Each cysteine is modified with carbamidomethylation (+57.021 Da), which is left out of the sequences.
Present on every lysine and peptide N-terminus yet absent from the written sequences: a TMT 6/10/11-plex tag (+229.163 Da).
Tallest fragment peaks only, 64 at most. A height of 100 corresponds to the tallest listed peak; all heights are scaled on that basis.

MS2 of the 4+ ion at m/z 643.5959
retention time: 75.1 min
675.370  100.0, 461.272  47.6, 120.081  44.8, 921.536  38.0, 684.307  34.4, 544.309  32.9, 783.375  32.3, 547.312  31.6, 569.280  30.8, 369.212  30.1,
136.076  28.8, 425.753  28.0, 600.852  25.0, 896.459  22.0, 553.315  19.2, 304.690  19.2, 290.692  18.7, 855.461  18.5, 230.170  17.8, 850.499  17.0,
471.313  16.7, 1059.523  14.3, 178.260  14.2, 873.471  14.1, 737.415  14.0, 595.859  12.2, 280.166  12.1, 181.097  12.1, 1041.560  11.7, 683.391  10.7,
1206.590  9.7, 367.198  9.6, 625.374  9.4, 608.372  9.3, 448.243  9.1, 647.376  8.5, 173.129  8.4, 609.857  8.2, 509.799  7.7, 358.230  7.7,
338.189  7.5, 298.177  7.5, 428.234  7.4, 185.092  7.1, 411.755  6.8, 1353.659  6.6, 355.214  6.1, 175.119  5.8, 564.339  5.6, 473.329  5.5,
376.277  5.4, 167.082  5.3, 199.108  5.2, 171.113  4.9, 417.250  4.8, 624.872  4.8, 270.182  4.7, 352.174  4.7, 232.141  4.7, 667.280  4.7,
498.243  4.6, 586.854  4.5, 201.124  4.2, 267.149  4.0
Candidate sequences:
- QLHELAPSIFFYLVDAEHGR, high
Modifications: only the fixed ones
Bond coverage: 18 of 19
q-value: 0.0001
Identified fragments:
675.370  100.0 = unassigned, 461.272  47.6 = b6++, 120.081  44.8 = immonium F, 921.536  38.0 = b6+, 684.307  34.4 = y6+, 544.309  32.9 = b8-H2O++, 783.375  32.3 = y7+, 547.312  31.6 = unassigned, 569.280  30.8 = y5+, 369.212  30.1 = b4++,
136.076  28.8 = immonium Y, 425.753  28.0 = b5++, 600.852  25.0 = b9-H2O++, 896.459  22.0 = y8+, 553.315  19.2 = b8++, 304.690  19.2 = b3++, 290.692  18.7 = unassigned, 855.461  18.5 = unassigned, 230.170  17.8 = tag ion, 850.499  17.0 = b5+,
471.313  16.7 = b2+, 1059.523  14.3 = y9+, 178.260  14.2 = unassigned, 873.471  14.1 = unassigned, 737.415  14.0 = b4+, 595.859  12.2 = unassigned, 280.166  12.1 = int(PSI-H2O), 181.097  12.1 = unassigned, 1041.560  11.7 = unassigned, 683.391  10.7 = b10++,
1206.590  9.7 = y10+, 367.198  9.6 = unassigned, 625.374  9.4 = unassigned, 608.372  9.3 = b3+, 448.243  9.1 = unassigned, 647.376  8.5 = unassigned, 173.129  8.4 = int(SI-CO), 609.857  8.2 = b9++, 509.799  7.7 = b7++, 358.230  7.7 = b1+,
338.189  7.5 = unassigned, 298.177  7.5 = int(PSI), 428.234  7.4 = unassigned, 185.092  7.1 = int(PS), 411.755  6.8 = unassigned, 1353.659  6.6 = y11+, 355.214  6.1 = unassigned, 175.119  5.8 = y1+, 564.339  5.6 = unassigned, 473.329  5.5 = unassigned,
376.277  5.4 = unassigned, 167.082  5.3 = int(PS-H2O), 199.108  5.2 = unassigned, 171.113  4.9 = unassigned, 417.250  4.8 = unassigned, 624.872  4.8 = unassigned, 270.182  4.7 = unassigned, 352.174  4.7 = y3-NH3+, 232.141  4.7 = y2+, 667.280  4.7 = y6-NH3+,
498.243  4.6 = y4+, 586.854  4.5 = unassigned, 201.124  4.2 = int(SI), 267.149  4.0 = unassigned

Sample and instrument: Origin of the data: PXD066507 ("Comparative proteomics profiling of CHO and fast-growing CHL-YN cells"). Species of origin: Cricetulus griseus. The sample: tmt channels: CHO-K1-IgG cells, CHL-YN-IgG cells, lung tissue (triplicates); fraction: 24. Cleaved with trypsin. The spectra come from Orbitrap Fusion Lumos, and fragmentation was by HCD.